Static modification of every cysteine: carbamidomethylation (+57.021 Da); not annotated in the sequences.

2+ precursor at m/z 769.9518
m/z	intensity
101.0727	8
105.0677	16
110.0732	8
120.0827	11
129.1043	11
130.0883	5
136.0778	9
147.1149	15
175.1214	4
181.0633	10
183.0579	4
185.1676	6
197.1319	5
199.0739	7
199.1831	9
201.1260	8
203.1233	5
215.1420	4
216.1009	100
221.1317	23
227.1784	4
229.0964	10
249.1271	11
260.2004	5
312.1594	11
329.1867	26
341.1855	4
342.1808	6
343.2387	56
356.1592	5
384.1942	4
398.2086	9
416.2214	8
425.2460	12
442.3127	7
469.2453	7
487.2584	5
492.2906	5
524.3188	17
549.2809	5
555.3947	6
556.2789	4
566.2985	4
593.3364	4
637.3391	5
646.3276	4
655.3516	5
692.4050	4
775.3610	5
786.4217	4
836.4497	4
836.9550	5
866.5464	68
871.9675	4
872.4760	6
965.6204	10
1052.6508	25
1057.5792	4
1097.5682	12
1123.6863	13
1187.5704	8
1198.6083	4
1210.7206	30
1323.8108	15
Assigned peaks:
y1	147.11
y3	343.24
y4	442.31
y5	555.39
y8	866.55
y9	965.62
y10	1052.65
y11	1123.69
y12	1210.72
y13	1323.81
b2	216.10
b3	329.19
b4	416.22
b5	487.26
y1-H2O	129.10
y1-NH3	130.09
b2-NH3	199.07
b3-NH3	312.16
b4-H2O	398.21
b5-H2O	469.25
b6-H2O	556.28
b7-H2O	655.35
int VP	197.13
int LS	201.13
int PVDL	425.25
int PVDLV	524.32
immonium Q	101.07
Best match: SQLSASVPVDLVPVK
Match confidence: 0.99
Modified residues: none
Molecular formula: C69H119N17O22
Error: +11.4 ppm
Share of listed intensity explained: 67%
Bonds covered: 10 of 14
Neutral mass: 1537.889 Da
Order not fixed by the main ion series: S1-Q2, P8-D10, P13-V14

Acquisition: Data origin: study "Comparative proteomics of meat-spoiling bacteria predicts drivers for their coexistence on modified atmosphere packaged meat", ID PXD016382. Experimental condition: material: bacterial cells; medium: meat simulation medium; time: exponential growth phase. Cleaved with trypsin. Data were collected with HCD fragmentation on Q Exactive HF-X.